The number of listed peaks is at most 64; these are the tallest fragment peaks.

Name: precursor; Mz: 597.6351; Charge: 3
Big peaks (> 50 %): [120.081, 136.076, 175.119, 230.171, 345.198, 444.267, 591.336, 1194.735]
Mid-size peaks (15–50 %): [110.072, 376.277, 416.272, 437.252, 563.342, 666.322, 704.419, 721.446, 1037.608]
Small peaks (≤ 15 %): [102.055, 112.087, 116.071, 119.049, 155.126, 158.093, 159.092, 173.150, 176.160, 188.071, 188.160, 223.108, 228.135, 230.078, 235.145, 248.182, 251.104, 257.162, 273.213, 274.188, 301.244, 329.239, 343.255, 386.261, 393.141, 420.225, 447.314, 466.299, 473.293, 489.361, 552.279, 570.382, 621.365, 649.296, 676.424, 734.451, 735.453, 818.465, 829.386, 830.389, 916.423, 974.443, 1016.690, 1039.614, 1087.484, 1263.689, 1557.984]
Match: (tmt)-DVFLNGSYNDYVR (99%)
Mods: a TMT 6/10/11-plex tag on the N-terminus
Chemical formula: C78[13C]4H120N19[15N]O25
Monoisotopic mass: 1789.8838 Da
Intensity explained: 69%
Bond coverage: 12 of 12
Source protein: YTH domain-containing protein 1 (YTHDC1, Q96MU7)
Measured neutral mass: 1789.883 Da
Identified fragments: imm. R-NH3 = 112.09; imm. F = 120.08; imm. Y = 136.08; y1-NH3+ = 158.09; y1+ = 175.12; internal SY-CO = 223.11; internal LN = 228.14; internal ND = 230.08; whole tag = 230.17; internal SY = 251.10; y2-NH3+ = 257.16; y2+ = 274.19; b1+ = 345.20; internal YND = 393.14; a2+ = 416.27; y3-NH3+ = 420.23; y3+ = 437.25; b2+ = 444.27; y4+ = 552.28; a3+ = 563.34; b3+ = 591.34; y5-NH3+ = 649.30; y5+ = 666.32; a4+ = 676.42; b4+ = 704.42; b5+ = 818.47; y6+ = 829.39; y7+ = 916.42; y9+ = 1087.48

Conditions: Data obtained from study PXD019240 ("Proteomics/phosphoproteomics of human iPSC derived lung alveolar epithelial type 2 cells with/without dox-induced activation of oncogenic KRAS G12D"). Taxonomy: Homo sapiens. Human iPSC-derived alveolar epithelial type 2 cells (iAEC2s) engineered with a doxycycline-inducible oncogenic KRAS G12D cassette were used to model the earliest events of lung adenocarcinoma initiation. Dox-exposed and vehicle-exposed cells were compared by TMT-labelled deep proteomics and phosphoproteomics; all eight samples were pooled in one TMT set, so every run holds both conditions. Sample details: strain: iPSC line with NKX2-1 GFP and SFTPC tdTomato reporters; material: iPSC-derived alveolar epithelial type 2 cells; genotype: doxycycline-inducible KRAS G12D in AAVS1; extract: whole proteome; tmt mix: doxycycline vs vehicle. The enzyme used for digestion was trypsin. For these measurements the instrument was Q Exactive HF-X. Peaks come from MaxQuant's processed lists, in which most multiply charged fragments are given as 1+.